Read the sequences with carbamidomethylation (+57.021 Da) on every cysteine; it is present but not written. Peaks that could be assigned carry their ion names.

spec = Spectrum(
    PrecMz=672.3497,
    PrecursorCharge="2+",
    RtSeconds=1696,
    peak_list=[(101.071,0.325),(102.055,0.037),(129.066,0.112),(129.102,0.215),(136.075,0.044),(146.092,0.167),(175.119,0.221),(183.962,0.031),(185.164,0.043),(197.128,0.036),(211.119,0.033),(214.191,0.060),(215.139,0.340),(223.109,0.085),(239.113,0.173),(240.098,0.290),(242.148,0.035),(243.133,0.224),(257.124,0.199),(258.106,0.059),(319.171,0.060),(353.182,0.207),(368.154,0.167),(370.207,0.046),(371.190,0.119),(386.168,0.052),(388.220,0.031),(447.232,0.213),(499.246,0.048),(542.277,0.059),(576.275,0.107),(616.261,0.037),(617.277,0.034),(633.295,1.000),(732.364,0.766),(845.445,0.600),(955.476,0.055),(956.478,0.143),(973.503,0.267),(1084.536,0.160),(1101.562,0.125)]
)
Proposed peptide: unidentified
Neutral mass: 1342.685 Da

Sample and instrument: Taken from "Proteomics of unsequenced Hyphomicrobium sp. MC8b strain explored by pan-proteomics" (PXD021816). The sample was obtained from Hyphomicrobium sp. MC8b. Sample details: strain: MC8b; material: cells; medium: mineral minimal medium; time: exponential phase; genome: PRJEB40967. enzyme=trypsin. Acquisition was done on Q Exactive HF.